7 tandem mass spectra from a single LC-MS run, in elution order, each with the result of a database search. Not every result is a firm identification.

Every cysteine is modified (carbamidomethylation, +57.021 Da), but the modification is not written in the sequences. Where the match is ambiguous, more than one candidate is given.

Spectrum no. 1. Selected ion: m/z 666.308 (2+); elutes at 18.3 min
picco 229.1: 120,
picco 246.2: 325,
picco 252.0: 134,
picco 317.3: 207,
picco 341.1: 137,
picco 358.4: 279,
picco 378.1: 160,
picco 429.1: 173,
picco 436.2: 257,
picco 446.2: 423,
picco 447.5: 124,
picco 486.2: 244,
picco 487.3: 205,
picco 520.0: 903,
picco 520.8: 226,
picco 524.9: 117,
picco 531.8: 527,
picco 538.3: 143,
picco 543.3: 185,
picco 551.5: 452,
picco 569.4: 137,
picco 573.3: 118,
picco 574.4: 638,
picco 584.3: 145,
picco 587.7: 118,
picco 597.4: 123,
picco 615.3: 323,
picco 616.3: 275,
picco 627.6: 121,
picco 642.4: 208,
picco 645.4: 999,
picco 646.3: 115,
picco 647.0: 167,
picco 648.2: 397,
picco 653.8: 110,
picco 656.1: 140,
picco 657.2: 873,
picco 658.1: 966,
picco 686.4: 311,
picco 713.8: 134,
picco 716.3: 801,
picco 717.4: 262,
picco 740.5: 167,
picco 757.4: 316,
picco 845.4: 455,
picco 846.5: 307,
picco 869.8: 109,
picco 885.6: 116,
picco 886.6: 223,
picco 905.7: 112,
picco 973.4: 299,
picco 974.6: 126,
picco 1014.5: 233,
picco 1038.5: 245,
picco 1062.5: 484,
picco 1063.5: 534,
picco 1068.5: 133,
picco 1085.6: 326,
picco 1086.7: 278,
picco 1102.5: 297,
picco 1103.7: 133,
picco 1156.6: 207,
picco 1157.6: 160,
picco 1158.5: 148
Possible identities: {"VEEQEAAQEAAR as its M+1 isotope": "90%"}
What each peak is: y6 (645.4) | prec-H2O++ (657.2) | y7 (716.3) | y5 (574.4) | y8 (845.4) | y4 (446.2) | b10 (1085.6) | y2 (246.2) | b5 (615.3) | b7 (757.4) | b6 (686.4) | y8 isotope (846.5) | y9 (973.4) | y10 (1102.5) | b3 (358.4) | b10 isotope (1086.7) | y7 isotope (717.4) | b4 (486.2) | b9 (1014.5) | b11 (1156.6) | y3 (317.3) | b11 isotope (1157.6) | b10-NH3 (1068.5) | y9 isotope (974.6) | b2 (229.1) | b8 (885.6) | y6 isotope (646.3)

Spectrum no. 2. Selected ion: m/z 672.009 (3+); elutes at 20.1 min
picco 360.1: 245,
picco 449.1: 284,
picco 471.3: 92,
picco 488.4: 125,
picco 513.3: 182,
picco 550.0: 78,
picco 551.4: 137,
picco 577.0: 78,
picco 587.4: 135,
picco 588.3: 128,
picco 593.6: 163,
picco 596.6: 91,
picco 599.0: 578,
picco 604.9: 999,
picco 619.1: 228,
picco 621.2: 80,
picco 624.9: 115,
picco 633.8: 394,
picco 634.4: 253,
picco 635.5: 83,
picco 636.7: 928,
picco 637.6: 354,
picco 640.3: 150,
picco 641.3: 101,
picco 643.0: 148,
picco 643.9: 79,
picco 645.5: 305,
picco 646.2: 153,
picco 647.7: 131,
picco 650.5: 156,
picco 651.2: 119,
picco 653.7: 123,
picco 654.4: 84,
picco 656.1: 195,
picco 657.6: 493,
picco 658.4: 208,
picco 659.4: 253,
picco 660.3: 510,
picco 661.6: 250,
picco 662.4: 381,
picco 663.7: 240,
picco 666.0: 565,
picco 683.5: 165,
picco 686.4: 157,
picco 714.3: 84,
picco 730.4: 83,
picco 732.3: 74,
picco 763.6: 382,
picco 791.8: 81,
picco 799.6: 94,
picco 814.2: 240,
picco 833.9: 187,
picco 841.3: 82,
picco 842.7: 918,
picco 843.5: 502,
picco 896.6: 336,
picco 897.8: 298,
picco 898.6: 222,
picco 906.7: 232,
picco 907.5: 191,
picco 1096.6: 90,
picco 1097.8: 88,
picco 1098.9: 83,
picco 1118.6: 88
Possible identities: {"SN[Deamidated]QGTCVNQKPLVVQGQR": "70%", "SNQ[Deamidated]GTCVNQKPLVVQGQR": "15%", "SNQGTCVN[Deamidated]QKPLVVQGQR": "10%"}
What each peak is, taking the likeliest candidate: y16+++ (604.9) | y15++ (842.7) | prec-H2O+++ (666.0) | y11++ (633.8) | y13++ (763.6) | y8 (896.6) | y3 (360.1) | y14++ (814.2) | y16++ (906.7) | y12++ (683.5) | y6 (686.4) | y5 (587.4) | y4 (488.4) | y7 (799.6) | y4-NH3 or b5-H2O (471.3) | b10 (1118.6) | b13++ (714.3) | b7-H2O (730.4) | y10++ (577.0)

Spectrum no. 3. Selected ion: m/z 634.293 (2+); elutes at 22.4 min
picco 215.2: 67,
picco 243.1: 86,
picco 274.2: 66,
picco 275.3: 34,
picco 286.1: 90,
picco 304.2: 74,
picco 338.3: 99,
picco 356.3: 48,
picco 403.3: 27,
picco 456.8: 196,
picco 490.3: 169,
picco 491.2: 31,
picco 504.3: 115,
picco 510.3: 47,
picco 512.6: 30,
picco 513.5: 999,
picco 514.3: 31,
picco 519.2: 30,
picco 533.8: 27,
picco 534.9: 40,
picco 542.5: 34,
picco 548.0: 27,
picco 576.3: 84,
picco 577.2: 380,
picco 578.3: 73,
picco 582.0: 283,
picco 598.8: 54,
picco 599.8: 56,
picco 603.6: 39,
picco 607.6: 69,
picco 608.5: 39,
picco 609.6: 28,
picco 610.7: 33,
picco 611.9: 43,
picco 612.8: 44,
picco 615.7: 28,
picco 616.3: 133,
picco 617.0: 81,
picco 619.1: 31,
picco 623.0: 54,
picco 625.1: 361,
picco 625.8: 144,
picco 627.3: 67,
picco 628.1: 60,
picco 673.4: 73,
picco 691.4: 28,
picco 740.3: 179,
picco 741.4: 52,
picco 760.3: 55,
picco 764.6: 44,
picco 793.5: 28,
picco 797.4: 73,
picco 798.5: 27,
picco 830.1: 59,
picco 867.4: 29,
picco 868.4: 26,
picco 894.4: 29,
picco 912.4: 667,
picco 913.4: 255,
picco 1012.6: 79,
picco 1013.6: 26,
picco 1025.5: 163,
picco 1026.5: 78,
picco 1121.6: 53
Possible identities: {"EILN[Deamidated]GYSGEER": "99%"}
What each peak is: y9++ (513.5) | y8 (912.4) | y5 (577.2) | prec-H2O++ (625.1) | y8 isotope (913.4) | y8++ (456.8) | y6 (740.3) | y4 (490.3) | y9 (1025.5) | y9-H2O++ (504.3) | b3-H2O (338.3) | y2-H2O (286.1) | b2 (243.1) | y9 isotope (1026.5) | y2 (304.2) | y5 isotope (578.3) | b6-H2O (673.4) | y7 (797.4) | a2 (215.2) | y10-NH3 (1121.6) | y6 isotope (741.4) | b3 (356.3) | b5-H2O (510.3) | y4 isotope (491.2) | y8-H2O (894.4) | b6 (691.4) | y7 isotope (798.5)

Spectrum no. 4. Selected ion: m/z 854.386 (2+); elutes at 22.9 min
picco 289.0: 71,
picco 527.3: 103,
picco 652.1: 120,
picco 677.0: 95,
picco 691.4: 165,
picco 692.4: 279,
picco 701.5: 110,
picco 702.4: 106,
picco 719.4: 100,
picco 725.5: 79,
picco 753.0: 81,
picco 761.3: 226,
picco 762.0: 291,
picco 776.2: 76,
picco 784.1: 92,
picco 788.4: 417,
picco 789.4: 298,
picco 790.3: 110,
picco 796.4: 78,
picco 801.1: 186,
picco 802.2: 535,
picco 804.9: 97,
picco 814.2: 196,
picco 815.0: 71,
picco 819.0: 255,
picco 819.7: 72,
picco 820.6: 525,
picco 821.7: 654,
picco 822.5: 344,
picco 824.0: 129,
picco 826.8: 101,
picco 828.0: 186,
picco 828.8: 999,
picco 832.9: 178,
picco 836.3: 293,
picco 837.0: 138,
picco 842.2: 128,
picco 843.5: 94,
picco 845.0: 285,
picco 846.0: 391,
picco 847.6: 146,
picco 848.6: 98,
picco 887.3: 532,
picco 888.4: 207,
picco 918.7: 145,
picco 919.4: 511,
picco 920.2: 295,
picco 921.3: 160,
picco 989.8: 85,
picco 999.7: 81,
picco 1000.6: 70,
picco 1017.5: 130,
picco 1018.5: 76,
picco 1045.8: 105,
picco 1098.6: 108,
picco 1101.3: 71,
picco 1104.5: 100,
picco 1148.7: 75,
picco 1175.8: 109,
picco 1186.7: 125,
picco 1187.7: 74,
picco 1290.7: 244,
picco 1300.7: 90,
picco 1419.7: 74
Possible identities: {"CQEN[Deamidated]ADAAGVSNLTTR": "98%"}
What each peak is: y13 (1290.7) | y6 (691.4) | y8 (847.6) | y9 (918.7) | b10 (1017.5) | y12 (1175.8) | y11 or b11 (1104.5) | b6 (719.4) | y8 isotope (848.6) | y10 (989.8) | b10 isotope (1018.5) | y14 (1419.7) | b2 (289.0)

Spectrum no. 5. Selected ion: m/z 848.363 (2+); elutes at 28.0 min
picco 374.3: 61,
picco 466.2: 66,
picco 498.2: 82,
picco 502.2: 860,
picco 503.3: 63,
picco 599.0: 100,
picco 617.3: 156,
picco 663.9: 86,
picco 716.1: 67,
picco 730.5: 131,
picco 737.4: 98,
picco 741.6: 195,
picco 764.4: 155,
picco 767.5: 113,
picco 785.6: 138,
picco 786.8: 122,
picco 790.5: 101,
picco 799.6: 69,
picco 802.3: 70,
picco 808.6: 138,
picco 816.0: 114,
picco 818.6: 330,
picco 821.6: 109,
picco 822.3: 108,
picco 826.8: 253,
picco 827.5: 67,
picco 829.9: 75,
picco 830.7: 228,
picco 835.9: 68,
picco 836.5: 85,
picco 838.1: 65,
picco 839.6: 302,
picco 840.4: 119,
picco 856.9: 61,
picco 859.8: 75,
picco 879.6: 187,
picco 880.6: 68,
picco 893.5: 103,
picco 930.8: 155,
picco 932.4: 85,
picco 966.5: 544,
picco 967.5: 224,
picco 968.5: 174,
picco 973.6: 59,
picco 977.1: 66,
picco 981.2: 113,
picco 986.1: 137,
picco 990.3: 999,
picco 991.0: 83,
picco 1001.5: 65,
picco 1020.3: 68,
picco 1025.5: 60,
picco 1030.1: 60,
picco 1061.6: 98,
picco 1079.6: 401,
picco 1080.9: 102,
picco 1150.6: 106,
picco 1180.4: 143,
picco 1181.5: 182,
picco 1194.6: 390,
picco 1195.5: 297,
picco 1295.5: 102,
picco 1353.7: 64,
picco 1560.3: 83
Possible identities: {"VDEGN[Deamidated]TLSDFDPEEK": "95%"}
What each peak is: y4 (502.2) | y8 (966.5) | y9 (1079.6) | b11 (1194.6) | prec-H2O++ (839.6) | b11 isotope (1195.5) | y8 isotope (967.5) | y13++ (741.6) | y7 (879.6) | b6 or y5 (617.3) | y6 (764.4) | y10 (1180.4) | b7 (730.5) | y11 (1295.5) | b10-H2O or y9-H2O (1061.6) | b9 (932.4) | b5-H2O (498.2) | b8-H2O (799.6) | y7 isotope (880.6) | y4 isotope (503.3)

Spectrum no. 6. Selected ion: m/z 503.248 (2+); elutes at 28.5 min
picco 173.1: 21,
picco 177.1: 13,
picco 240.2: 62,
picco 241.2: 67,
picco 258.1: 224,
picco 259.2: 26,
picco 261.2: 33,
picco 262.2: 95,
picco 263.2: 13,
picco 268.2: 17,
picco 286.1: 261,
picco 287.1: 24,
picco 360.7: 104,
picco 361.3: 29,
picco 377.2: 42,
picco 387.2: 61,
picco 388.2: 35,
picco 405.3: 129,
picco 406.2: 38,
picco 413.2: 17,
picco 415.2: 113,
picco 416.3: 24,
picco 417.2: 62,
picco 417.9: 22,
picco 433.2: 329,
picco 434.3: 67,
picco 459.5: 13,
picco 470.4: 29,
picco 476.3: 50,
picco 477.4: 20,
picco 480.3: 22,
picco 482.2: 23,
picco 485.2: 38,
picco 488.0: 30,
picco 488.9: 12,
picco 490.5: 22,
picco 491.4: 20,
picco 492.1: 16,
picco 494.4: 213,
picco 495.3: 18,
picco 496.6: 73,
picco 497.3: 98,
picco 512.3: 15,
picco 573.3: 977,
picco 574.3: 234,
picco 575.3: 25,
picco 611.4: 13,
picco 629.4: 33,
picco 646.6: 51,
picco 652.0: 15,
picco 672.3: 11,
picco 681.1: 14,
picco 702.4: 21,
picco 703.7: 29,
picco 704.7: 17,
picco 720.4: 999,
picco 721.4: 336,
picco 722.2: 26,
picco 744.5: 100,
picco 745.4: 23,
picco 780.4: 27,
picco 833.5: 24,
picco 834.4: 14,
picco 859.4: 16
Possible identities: {"N[Deamidated]GIFPVDDK": "98%"}
What each peak is: y6 (720.4) | y5 (573.3) | y6 isotope (721.4) | b4 (433.2) | b3 (286.1) | y5 isotope (574.3) | a3 (258.1) | prec-H2O++ (494.4) | a4 (405.3) | b4-H2O (415.2) | y6++ (360.7) | b7 (744.5) | y2 (262.2) | b4 isotope (434.3) | y4 (476.3) | y3 (377.2) | b6 (629.4) | y7 (833.5) | b7 isotope (745.4) | y6-H2O (702.4) | b2 (173.1) | y4 isotope (477.4) | b8 (859.4) | y7 isotope (834.4)

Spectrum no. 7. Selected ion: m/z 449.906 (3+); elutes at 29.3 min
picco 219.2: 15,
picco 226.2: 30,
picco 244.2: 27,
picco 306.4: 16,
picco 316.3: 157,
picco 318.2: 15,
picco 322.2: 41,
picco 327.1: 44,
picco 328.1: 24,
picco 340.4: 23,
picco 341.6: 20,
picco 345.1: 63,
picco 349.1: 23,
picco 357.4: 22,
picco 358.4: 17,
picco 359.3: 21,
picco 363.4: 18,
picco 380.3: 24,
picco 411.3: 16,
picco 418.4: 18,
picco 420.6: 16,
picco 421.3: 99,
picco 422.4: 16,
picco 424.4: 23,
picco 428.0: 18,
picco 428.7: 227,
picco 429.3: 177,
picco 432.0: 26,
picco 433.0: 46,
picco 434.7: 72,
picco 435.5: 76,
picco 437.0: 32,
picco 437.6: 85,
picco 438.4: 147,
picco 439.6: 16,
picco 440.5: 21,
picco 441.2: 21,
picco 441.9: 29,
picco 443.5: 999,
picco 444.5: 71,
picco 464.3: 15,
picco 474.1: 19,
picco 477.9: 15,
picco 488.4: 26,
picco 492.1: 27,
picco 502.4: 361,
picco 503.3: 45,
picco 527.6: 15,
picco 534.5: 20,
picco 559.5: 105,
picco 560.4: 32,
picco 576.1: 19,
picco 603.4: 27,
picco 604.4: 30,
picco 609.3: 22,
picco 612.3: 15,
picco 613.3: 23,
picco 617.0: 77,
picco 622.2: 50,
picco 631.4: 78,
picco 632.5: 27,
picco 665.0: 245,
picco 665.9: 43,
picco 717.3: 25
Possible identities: {"DN[Deamidated]NFPKPLVFR": "60%", "DNN[Deamidated]FPKPLVFR": "40%"}
What each peak is, taking the likeliest candidate: y8++ (502.4) | y7++ (428.7) | y5++ (316.3) | y9++ (559.5) | y3 (421.3) | y5 (631.4) | b3 (345.1) | y2 (322.2) | y5 isotope (632.5) | b4 (492.1) | b6 (717.3) | y4 (534.5) | y3 isotope (422.4)

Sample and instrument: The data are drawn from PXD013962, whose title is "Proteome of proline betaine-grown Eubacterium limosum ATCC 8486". Sample source (organism): Eubacterium limosum. Recorded for this sample: strain: ATCC 8486; material: cells; medium: defined medium with 50 mM proline betaine; treatment: growth substrate proline betaine. The protease here was trypsin. Instrument | Orbitrap Fusion. Fragments were measured at unit resolution, so match them within 0.5 m/z.